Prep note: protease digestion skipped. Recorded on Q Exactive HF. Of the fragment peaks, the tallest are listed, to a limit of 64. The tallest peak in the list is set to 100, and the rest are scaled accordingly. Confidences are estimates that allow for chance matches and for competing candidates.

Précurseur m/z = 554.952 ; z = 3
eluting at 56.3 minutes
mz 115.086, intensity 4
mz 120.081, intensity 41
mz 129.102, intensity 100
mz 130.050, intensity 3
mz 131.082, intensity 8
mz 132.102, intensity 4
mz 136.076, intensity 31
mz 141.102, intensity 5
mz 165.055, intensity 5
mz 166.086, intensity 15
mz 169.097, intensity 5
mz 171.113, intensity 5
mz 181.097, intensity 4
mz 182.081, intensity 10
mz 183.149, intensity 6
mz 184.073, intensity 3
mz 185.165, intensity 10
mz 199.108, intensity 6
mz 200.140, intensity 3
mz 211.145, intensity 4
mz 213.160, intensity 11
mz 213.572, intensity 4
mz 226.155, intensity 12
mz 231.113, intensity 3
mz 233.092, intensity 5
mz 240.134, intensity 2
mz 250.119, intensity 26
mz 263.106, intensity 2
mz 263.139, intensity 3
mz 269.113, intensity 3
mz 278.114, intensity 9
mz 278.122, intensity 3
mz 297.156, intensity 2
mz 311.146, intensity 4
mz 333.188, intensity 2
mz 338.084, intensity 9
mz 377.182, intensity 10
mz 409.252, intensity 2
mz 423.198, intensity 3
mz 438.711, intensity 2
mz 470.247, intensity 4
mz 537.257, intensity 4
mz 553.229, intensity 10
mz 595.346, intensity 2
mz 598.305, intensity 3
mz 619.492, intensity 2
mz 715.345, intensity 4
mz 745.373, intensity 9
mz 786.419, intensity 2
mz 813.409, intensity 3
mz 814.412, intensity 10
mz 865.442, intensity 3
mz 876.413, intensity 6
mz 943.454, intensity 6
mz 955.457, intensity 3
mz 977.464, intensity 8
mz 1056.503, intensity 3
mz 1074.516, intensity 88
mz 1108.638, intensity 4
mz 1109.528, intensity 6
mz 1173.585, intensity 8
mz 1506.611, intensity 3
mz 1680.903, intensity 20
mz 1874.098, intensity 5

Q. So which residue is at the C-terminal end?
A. T, that is, threonine.

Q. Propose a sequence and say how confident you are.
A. NYVLVPTMFQHGRT [very strong, 99%]

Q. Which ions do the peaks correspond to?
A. 333.188 = y3; 470.247 = y4; 598.305 = y5; 745.373 = y6; 876.413 = y7; 438.711 = y7^2; 977.464 = y8; 1074.516 = y9; 1173.585 = y10; 278.114 = b2; 377.182 = b3; 1056.503 = y9-H2O; 250.119 = a2; 171.113 = int. PT-CO; 181.097 = int. PT-H2O; 185.165 = int. VL-CO; 199.108 = int. PT; 213.160 = int. VL; 263.139 = int. YV; 120.081 = imm F; 136.076 = imm Y

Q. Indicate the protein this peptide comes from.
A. Calpain-6 (CAPN6, Q9Y6Q1, Homo sapiens), residues 466 to 479.

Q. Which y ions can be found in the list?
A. y3, y4, y5, y6, y7, y8, y9 and y10.